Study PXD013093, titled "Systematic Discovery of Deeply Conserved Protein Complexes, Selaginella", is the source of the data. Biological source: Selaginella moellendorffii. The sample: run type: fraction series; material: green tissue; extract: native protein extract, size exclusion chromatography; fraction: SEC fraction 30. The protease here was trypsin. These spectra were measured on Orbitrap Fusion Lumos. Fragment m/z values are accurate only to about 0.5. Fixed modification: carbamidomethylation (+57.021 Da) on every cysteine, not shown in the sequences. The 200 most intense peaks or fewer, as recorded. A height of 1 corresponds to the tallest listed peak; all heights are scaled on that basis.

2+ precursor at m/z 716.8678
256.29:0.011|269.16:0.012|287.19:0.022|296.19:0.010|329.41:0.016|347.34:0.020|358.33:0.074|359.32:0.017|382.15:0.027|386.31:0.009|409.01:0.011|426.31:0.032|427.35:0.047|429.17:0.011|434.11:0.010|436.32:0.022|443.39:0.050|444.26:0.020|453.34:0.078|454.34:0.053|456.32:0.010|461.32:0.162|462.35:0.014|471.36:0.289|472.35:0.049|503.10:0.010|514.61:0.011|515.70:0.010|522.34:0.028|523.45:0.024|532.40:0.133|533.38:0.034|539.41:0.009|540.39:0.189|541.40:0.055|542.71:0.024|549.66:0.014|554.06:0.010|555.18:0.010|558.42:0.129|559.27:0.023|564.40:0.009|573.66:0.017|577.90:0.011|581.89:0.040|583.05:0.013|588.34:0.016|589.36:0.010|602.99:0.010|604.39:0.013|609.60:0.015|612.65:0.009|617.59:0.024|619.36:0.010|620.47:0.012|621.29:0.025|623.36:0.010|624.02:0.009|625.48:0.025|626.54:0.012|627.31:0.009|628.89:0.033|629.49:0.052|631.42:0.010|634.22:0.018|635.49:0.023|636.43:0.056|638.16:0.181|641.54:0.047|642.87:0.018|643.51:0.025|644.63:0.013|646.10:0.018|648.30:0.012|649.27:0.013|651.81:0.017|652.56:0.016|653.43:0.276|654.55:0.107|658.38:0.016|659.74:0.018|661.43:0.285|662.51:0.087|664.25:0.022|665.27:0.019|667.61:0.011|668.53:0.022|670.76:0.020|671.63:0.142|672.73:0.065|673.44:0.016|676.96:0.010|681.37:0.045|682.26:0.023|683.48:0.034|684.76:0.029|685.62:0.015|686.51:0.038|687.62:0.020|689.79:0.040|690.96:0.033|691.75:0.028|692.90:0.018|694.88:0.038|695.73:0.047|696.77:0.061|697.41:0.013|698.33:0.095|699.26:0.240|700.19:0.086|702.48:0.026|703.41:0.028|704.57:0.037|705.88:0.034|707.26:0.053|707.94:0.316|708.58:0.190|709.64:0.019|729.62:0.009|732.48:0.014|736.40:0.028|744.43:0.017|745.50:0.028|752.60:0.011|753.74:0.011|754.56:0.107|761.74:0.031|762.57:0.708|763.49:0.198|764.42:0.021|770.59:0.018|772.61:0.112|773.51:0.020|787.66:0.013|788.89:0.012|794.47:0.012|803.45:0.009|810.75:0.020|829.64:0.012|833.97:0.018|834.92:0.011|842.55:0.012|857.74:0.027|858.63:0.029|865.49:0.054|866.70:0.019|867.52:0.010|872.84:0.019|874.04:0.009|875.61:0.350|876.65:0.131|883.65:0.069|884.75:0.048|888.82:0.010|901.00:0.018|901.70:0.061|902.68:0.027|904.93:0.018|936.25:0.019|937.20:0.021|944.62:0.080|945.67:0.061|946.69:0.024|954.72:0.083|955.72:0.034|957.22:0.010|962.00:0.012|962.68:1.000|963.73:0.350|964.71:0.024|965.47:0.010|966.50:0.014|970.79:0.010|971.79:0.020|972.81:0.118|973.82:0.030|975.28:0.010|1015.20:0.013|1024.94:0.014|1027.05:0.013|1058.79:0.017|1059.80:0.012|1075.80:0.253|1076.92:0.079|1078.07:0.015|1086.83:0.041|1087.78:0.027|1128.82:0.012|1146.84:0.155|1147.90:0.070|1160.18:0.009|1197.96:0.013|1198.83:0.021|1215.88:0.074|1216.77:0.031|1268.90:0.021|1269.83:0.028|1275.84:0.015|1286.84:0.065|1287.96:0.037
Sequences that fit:
* ASQALSITEANEAK: high, 99%
Formula: C59H101N17O24
Monoisotopic mass: 1431.7205 Da
Precursor error: +0.4 ppm
Backbone bonds with an ion: 12 of 13
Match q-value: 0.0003
Precursor neutral mass: 1431.721 Da
Order not shown by the fragments: A1-S2
Fragment annotation: y4 461.32; y5 +A 532.40; y6 +E 661.43; y7 +T 762.57; y8 +I 875.61; y9 +S 962.68; y10 +L 1075.80; y11 +A 1146.84; y12²⁺ +Q 638.16; b3 +ASQ 287.19; b4 +A 358.33; b5 +L 471.36; b6 +S 558.42; b7 +I 671.63; b8 +T 772.61; b9 +E 901.70; b10 +A 972.81; b11 +N 1086.83; b12 +E 1215.88; b13 +A 1286.84; y7-NH3 745.50; y8-NH3 858.63; b5-H2O 453.34; b6-H2O 540.39; b7-H2O 653.43; b8-H2O 754.56; b9-H2O 883.65; b10-H2O 954.72; b12-NH3 1198.83; b13-NH3 1269.83; parent-H2O²⁺ 707.94; b4 isotope 359.32; y4 isotope 462.35; b5 isotope 472.35; y5 isotope 533.38; b6 isotope 559.27; y6 isotope 662.51; b7 isotope 672.73; y7 isotope 763.49; b8 isotope 773.51; y8 isotope 876.65; b9 isotope 902.68; y9 isotope 963.73; b10 isotope 973.82; y10 isotope 1076.92; b11 isotope 1087.78; y11 isotope 1147.90; b12 isotope 1216.77; b13 isotope 1287.96